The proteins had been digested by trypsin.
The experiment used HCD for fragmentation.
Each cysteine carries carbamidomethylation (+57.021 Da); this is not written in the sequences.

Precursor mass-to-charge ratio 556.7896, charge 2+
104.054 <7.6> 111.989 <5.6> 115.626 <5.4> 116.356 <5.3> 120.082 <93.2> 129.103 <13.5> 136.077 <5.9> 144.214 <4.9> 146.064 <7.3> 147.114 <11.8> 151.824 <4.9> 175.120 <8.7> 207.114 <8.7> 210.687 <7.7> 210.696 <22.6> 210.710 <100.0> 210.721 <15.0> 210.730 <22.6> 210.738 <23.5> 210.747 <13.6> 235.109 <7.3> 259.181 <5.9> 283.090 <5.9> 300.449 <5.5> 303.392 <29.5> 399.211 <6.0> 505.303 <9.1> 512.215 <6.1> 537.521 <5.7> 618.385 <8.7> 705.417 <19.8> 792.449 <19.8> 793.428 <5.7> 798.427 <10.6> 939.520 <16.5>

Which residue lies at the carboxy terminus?
That is lysine (K).

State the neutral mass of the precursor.
(m/z − 1.00728) × 2 = 1111.565 Da.

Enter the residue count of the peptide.
10 residues.

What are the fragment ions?
147.114	y1 +K
505.303	y5
618.385	y6 +I
705.417	y7 +S
792.449	y8 +S
939.520	y9 +F
129.103	y1-H2O
146.064	a1
104.054	M immonium
120.082	F immonium

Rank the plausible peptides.
(+42.01)-MFSSISASLK
Assignment confidence: confident

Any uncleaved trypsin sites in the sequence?
None present.

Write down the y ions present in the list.
y1, y5, y6, y7, y8 and y9.